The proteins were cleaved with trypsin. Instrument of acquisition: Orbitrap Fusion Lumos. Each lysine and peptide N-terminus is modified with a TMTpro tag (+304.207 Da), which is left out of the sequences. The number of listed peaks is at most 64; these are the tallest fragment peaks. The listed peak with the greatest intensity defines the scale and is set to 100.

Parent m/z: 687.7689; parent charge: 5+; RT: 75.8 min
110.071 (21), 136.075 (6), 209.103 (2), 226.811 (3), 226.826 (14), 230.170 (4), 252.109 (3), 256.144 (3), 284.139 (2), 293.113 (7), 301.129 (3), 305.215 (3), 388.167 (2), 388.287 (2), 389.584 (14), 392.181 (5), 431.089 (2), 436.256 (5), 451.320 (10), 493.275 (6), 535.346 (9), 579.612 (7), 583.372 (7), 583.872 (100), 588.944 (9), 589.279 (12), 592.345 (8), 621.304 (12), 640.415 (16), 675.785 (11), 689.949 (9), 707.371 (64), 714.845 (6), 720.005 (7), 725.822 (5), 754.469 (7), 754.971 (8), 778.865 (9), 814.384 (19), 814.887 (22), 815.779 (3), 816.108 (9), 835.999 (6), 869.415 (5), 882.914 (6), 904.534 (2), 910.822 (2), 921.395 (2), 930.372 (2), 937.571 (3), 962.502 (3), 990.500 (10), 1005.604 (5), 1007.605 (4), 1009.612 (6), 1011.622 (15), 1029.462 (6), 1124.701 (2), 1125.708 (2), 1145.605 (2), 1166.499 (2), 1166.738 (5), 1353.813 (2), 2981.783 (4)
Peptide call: MGVDPWHNWEAHYEVLPGKEK
Match probability: 0.99
Competing matches: none found
Mods: only the fixed ones; Molecular formula: C140[13C]21H239N33[15N]6O41S; Matched intensity: 77%; Bond coverage: 15 of 20; Neutral mass: 3433.808 Da; Order taken from the database: P5-W6, H7-N8, W9-E10, G18-E20
Assignments: y1 451.320; y4^2+ 535.346; y5 1166.738; y5^2+ 583.872; y5^3+ 389.584; y6^2+ 640.415; y7^2+ 689.949; y8^2+ 754.469; y9^2+ 835.999; y10^2+ 904.534; y15^3+ 815.779; b1 436.256; b2 493.275; b3 592.345; b4 707.371; b6 990.500; b8^2+ 621.304; b10^2+ 778.865; b11^2+ 814.384; b12^2+ 882.914; b12^3+ 588.944; a6 962.502; p^3+ 1145.605; internal AH 209.103; internal HN 252.109; internal PW-28 256.144; internal PW 284.139; internal YE 293.113; internal NW 301.129; internal YEV 392.181; imm(H) 110.071; imm(Y) 136.075; whole tag 305.215; b12^3+ M+1 589.279; y8^2+ M+1 754.971; b11^2+ M+1 814.887; y15^3+ M+1 816.108